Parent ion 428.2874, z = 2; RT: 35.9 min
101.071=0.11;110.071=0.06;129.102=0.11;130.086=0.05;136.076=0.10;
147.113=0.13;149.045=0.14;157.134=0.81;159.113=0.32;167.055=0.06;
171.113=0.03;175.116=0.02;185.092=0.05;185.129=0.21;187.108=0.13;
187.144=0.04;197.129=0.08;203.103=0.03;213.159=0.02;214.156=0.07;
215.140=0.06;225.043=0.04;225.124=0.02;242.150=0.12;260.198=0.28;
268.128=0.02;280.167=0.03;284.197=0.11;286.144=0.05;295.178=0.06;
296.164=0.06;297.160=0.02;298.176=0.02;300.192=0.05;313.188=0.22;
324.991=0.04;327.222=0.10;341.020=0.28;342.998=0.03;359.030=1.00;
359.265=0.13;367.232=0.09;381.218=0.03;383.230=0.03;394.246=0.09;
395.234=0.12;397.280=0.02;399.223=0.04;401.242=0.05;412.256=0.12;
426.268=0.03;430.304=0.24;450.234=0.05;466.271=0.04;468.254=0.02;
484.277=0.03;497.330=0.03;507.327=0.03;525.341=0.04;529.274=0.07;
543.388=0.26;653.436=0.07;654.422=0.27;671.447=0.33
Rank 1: ALQIAVLK
Confidence in the match: high, 99%
Close rivals: none found
Calculated monoisotopic mass: 854.5589 Da
Error: +1.5 ppm
Explained intensity: 51%
Bonds covered: 6 of 7
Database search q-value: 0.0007
Source protein: Uncharacterized protein (I4F81_005438, A0ACC3BYT9)
Residues whose order the peaks leave open: A1-L2
Peak labels:
101.07 Imm-Q
129.10 y1-H2O
130.09 y1-NH3
147.11 y1
157.13 a2
171.11 int. AV
185.13 b2
213.16 int. VL
214.16 int. LQ-CO
242.15 int. LQ
260.20 y2
284.20 int. IAV
295.18 b3-H2O
296.16 b3-NH3
313.19 b3
359.27 y3
397.28 int. IAVL
412.26 int. QIAV
426.27 b4
430.30 y4
543.39 y5
654.42 y6-NH3
671.45 y6

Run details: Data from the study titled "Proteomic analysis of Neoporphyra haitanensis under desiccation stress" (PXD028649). The origin of the sample is Pyropia haitanensis. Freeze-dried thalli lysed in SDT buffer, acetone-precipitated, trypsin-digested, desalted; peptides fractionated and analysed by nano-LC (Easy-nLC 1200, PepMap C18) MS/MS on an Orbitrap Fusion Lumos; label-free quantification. Recorded for this sample: material: thalli; treatment: desiccation to 5% relative water content. The sample was digested using trypsin. Mass spectrometer: Orbitrap Fusion Lumos. Fragmentation method: HCD.